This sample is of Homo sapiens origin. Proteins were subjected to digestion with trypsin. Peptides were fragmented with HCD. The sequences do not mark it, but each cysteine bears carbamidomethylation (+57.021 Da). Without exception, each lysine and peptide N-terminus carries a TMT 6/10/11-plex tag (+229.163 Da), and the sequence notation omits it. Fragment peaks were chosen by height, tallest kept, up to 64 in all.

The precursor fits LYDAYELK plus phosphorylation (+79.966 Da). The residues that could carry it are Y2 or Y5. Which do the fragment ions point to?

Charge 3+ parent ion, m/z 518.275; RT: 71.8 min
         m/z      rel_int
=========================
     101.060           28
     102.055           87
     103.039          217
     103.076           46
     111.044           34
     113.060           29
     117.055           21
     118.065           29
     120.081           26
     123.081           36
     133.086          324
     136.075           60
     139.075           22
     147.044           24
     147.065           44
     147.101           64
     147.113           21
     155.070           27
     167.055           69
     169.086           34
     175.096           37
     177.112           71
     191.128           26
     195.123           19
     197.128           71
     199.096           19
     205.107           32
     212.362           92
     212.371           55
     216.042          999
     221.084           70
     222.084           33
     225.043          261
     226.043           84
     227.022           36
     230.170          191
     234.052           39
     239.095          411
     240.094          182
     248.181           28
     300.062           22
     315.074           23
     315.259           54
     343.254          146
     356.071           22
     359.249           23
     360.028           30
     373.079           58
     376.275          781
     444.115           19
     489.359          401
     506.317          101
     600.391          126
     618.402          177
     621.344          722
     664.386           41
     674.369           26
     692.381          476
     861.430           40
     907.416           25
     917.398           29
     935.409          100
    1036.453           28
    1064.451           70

Fits Y5, not Y2: b(2) at 506.317, b(3) at 621.344 and b(4) at 692.381. So it is Y5: LYDAY(ph)ELK.

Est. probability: 99%
Labelled peaks:
y(1) +K 376.28
y(2) +L 489.36
y(3) +E 618.40
y(4) +Y(ph) 861.43
b(1) +L 343.25
b(2) +Y 506.32
b(3) +D 621.34
b(4) +A 692.38
b(5) +Y(ph) 935.41
b(6) +E 1064.45
y(1)-NH3 359.25
y(3)-H2O 600.39
b(4)-H2O 674.37
b(5)-H2O 917.40
a(1) 315.26
a(4) 664.39
a(5) 907.42
a(6) 1036.45
internal AY(ph) 315.07
internal Y(ph)E 373.08
internal AY(ph)E 444.12
Imm-E 102.06
Imm-Y 136.08
Imm-Y(ph) 216.04
cleaved tag 230.17